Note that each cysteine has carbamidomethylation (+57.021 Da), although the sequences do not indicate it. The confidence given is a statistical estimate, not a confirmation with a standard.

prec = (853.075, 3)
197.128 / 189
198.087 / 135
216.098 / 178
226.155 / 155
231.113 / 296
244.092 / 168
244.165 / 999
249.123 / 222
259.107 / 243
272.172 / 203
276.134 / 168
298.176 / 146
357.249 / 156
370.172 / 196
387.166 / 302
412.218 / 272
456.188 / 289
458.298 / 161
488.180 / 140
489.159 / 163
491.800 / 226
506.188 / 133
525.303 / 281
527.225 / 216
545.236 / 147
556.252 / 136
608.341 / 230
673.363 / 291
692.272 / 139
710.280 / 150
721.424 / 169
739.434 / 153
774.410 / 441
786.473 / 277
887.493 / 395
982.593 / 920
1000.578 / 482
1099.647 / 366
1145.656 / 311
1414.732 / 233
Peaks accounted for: 244.165: y2+; 357.249: y3+; 458.298: y4+; 786.473: y7+; 982.593: y9+; 491.800: y9++; 1145.656: y10+; 710.280: b6+; 226.155: y2-H2O+; 259.107: b2-H2O+; 387.166: b3-H2O+; 545.236: b5-H2O+; 692.272: b6-H2O+; 249.123: a2+; 197.128: PV internal; 198.087: QS-H2O internal; 216.098: QS internal; 276.134: FQ internal; 298.176: PVT internal; 370.172: PTGN internal; 412.218: PVTN internal; 525.303: PVTNI internal; 556.252: PTGNW internal
Best match: EFQSAM[+15.9949]PTGNWM[+15.9949]YPVTNITLPK
Probability: 90%
Elemental formula: C115H173N27O35S2
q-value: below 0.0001
Source protein: Thiamine-binding periplasmic protein (tbpA, B6EPV6)
Location: 281-302
Measured neutral mass: 2556.203 Da
Residues whose order the peaks leave open: E1-M6, P7-M12, P14-V15, T16-I18, P21-K22

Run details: The sample was obtained from Aliivibrio salmonicida LFI1238. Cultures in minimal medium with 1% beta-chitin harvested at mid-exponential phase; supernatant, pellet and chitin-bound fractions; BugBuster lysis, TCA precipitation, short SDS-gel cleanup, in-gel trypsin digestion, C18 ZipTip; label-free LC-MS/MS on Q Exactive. Recorded for this sample: strain: LFI1238; medium: minimal medium with 1% beta-chitin as sole carbon source; time: mid-exponential phase. Digestion was done with trypsin. Fragment spectra were generated by HCD and measured on Q Exactive.